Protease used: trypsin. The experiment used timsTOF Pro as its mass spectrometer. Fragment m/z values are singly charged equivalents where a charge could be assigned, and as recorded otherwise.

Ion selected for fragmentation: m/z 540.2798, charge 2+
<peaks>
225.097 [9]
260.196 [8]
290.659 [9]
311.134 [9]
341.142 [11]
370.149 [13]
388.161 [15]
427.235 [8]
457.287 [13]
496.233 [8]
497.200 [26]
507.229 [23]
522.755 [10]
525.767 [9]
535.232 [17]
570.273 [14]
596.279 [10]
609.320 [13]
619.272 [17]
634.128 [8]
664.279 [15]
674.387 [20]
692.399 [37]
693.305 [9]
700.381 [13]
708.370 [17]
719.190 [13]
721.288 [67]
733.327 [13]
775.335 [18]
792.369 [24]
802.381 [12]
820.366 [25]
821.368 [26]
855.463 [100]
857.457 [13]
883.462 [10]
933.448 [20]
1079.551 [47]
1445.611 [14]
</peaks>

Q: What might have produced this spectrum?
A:
- SHYFEGVLK, 0.99

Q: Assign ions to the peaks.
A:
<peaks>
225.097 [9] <b2>
260.196 [8] <y2>
290.659 [9] <none>
311.134 [9] <none>
341.142 [11] <none>
370.149 [13] <b3-H2O>
388.161 [15] <b3>
427.235 [8] <none>
457.287 [13] <none>
496.233 [8] <none>
497.200 [26] <none>
507.229 [23] <none>
522.755 [10] <none>
525.767 [9] <none>
535.232 [17] <b4>
570.273 [14] <none>
596.279 [10] <none>
609.320 [13] <none>
619.272 [17] <none>
634.128 [8] <none>
664.279 [15] <b5>
674.387 [20] <y6-H2O>
692.399 [37] <y6>
693.305 [9] <a6>
700.381 [13] <none>
708.370 [17] <none>
719.190 [13] <none>
721.288 [67] <b6>
733.327 [13] <none>
775.335 [18] <none>
792.369 [24] <a7>
802.381 [12] <none>
820.366 [25] <b7>
821.368 [26] <b7 iso1>
855.463 [100] <y7>
857.457 [13] <none>
883.462 [10] <none>
933.448 [20] <b8>
1079.551 [47] <precursor>
1445.611 [14] <none>
</peaks>

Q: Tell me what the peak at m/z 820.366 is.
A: The peak at m/z 820.366 is assigned to b7, which represents the first 7 residues (SHYFEGV), charge 1+.

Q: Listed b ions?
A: b2, b3, b4, b5, b6, b7 and b8.

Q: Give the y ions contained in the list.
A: y2, y6 and y7.

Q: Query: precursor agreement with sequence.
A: Calculated m/z: 540.2796; error: +0.3 ppm.